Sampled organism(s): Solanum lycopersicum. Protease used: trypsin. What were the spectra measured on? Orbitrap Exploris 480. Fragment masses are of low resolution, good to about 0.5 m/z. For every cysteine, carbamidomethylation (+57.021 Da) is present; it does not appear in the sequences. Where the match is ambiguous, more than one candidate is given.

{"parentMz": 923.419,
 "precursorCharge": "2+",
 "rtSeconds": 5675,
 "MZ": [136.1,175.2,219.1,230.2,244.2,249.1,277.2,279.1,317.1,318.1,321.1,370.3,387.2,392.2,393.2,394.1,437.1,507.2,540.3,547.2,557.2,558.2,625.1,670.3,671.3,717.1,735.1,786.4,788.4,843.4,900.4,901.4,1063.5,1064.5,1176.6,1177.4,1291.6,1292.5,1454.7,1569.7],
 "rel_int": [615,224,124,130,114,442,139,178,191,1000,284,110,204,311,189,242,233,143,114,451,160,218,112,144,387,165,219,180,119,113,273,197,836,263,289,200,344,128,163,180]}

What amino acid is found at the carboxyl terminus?
Arginine, written R.

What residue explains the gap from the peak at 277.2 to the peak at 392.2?
It works out to 115.0, which fits aspartate (D) (residue mass 115.0).

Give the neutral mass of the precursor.
By the relation M = (m/z − 1.00728) × 2, M is 1844.823 Da.

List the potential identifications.
IYDYDIYNDLGNPDR
Est. probability: 0.99
Runners-up: n/a

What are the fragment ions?
175.2: y1, 387.2: y3, 558.2: y5, 671.3: y6, 786.4: y7, 900.4: y8, 1063.5: y9, 1176.6: y10, 1291.6: y11, 1454.7: y12, 1569.7: y13, 277.2: b2, 392.2: b3, 670.3: b5, 540.3: y5-H2O, 249.1: a2, 136.1: imm Y, 901.4: y8 isotope, 1064.5: y9 isotope, 1177.4: y10 isotope, 1292.5: y11 isotope

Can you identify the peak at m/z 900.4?
m/z 900.4 corresponds to y8, i.e. the last 8 residues (NDLGNPDR), charge 1+.